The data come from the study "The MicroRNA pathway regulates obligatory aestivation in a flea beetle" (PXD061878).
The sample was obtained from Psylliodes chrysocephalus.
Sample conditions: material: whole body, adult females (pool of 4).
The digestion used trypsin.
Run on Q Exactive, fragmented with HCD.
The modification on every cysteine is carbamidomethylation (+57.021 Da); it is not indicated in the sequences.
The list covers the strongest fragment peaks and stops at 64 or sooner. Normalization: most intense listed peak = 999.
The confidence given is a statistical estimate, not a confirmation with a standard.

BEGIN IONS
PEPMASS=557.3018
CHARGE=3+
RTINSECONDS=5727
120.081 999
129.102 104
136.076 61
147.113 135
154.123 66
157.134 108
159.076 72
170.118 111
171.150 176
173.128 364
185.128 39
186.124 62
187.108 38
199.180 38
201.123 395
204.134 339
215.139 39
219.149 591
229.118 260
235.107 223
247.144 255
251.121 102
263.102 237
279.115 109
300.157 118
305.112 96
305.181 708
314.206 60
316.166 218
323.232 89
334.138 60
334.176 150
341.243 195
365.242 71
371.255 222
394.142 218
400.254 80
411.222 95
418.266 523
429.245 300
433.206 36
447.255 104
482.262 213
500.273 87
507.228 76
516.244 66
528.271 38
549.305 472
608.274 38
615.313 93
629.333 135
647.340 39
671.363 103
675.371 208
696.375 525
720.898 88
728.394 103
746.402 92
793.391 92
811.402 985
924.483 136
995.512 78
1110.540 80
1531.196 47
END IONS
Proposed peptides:
1) FVSILDALDFMLTGK (99%)
Theoretical neutral mass: 1668.8797 Da
Explained intensity: 78%
Cleavages seen: 13 of 14
Source protein: Trifunctional enzyme subunit alpha, mitochondrial (PSYICH_LOCUS4018, A0A9P0CMP8)
Organism: Psylliodes chrysocephalus
Fragment matches:
y1 147.113
y2 204.134
y3 305.181
y4 418.266
y5 549.305
y6 696.375
y7 811.402
y8 924.483
y9 995.512
y10 1110.540
b2 247.144
b3 334.176
b4 447.255
b6 675.371
b7 746.402
y1-H2O 129.102
y2-H2O 186.124
y2-NH3 187.108
y4-H2O 400.254
y4-NH3^2 201.123
y7-H2O 793.391
b3-H2O 316.166
b4-H2O 429.245
b7-H2O 728.394
a2 219.149
int. AL-CO 157.134
int. TG 159.076
int. AL 185.128
int. LT 215.139
int. LD 229.118
int. DF-CO 235.107
int. FM-CO 251.121
int. DF 263.102
int. FM 279.115
int. LDA 300.157
int. SIL 314.206
int. DFM 394.142
int. LDFM 507.228
immonium F 120.081